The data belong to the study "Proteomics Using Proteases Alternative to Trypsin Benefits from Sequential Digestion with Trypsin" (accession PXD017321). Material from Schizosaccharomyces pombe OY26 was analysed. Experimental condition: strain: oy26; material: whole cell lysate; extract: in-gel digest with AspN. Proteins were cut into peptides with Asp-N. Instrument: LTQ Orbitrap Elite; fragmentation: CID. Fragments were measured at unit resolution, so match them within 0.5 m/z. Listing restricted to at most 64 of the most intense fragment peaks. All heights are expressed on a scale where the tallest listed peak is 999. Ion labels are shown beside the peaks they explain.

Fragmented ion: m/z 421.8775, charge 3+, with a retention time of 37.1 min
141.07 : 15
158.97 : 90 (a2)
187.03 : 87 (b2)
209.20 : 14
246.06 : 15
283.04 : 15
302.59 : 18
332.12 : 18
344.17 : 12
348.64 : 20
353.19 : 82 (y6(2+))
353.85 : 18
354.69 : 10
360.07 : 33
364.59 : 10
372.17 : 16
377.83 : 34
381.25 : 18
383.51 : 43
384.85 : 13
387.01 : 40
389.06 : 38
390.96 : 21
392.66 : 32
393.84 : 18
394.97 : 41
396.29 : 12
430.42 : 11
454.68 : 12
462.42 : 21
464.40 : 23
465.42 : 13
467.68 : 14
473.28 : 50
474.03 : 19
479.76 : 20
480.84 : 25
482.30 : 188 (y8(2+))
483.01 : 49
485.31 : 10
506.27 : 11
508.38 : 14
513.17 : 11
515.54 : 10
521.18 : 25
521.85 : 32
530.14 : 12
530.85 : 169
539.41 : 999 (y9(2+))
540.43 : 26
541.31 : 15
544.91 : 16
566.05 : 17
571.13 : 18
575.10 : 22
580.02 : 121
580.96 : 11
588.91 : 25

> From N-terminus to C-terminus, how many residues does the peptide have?
Peptide length = 11 residues.

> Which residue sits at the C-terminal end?
Threonine, T.

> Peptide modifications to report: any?
No modifications to list.

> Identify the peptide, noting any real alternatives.
* DANEETIRSKT: 99%

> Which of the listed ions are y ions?
y6, y8 and y9.

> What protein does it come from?
Putative aryl-alcohol dehydrogenase C977.14c (SPAC977.14c, Q9P7U2), residues 253 to 263; number of other genes with the same peptide: 1.

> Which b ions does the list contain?
b2.